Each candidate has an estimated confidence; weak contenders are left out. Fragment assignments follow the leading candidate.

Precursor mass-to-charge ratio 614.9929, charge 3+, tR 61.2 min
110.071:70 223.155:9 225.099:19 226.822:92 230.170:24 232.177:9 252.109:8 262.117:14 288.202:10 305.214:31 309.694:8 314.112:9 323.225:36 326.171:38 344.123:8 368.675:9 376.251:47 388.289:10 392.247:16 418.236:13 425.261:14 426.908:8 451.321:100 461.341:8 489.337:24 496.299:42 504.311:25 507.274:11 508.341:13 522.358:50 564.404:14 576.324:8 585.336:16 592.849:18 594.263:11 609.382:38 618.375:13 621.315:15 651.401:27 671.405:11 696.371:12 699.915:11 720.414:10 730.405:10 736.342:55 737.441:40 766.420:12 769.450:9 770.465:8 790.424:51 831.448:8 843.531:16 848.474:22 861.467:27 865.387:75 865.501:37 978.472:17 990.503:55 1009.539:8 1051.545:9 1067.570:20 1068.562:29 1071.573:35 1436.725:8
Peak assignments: 288.20 (y2 +LR), 425.26 (y3 +H), 496.30 (y4 +A), 609.38 (y5 +I), 737.44 (y6 +Q), 865.50 (y7 +Q), 392.25 (b1 +[TMTpro]-S), 507.27 (b2 +D), 621.32 (b3 +N), 736.34 (b4 +D), 865.39 (b5 +E), 978.47 (b6 +L), 720.41 (y6-17), 848.47 (y7-17), 110.07 (imm. H), 305.21 (intact tag)
Top hit: [TMTpro]-SDNDELQQIAHLR, 99%
PTMs: a TMTpro tag on the N-terminus; Formula: C71[13C]7H128N22[15N]2O27; Calculated monoisotopic mass: 1841.9556 Da; Precursor mass error: +0.7 ppm; Share of listed intensity explained: 33%; Backbone bonds with an ion: 11 of 12; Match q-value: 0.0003; Measured neutral mass: 1841.957 Da

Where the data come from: Protease for the digest: trypsin. Data acquired on Orbitrap Fusion Lumos.